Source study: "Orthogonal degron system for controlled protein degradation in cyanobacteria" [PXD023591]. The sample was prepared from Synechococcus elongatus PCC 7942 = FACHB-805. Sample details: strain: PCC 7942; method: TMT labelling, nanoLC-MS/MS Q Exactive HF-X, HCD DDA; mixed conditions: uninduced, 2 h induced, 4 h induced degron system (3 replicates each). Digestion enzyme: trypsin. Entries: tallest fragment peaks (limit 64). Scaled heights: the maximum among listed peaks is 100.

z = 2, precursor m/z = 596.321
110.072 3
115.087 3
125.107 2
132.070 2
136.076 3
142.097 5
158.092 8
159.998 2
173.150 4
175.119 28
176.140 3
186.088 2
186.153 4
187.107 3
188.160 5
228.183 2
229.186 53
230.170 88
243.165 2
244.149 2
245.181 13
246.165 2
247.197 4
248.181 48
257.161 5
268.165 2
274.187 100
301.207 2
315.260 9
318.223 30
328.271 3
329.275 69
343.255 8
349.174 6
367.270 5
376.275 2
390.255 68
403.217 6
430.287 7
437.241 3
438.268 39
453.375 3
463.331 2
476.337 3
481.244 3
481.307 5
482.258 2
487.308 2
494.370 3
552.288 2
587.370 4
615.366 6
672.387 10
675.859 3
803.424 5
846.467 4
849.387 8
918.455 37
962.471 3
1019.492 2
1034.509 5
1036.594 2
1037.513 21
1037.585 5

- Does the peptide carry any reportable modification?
  Yes, modified as follows: a TMT 6/10/11-plex tag on the N-terminus.

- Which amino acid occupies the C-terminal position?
  It is arginine (R).

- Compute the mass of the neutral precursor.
  1190.627 Da, i.e. (m/z − 1.00728) × 2.

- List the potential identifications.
  [TMT6plex]-LSGQGMDVR
ID confidence: near certain
Alternative assignments: none

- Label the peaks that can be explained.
  158.092 is y_1-NH3 | 175.119 is y_1 | 230.170 is tag ion | 257.161 is y_2-NH3 | 274.187 is y_2 | 315.260 is a_1 | 343.255 is b_1 | 430.287 is b_2 | 487.308 is b_3 | 587.370 is a_4 | 615.366 is b_4 | 672.387 is b_5 | 803.424 is b_6 | 849.387 is y_8 | 918.455 is b_7

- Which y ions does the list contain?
  y1, y2 and y8.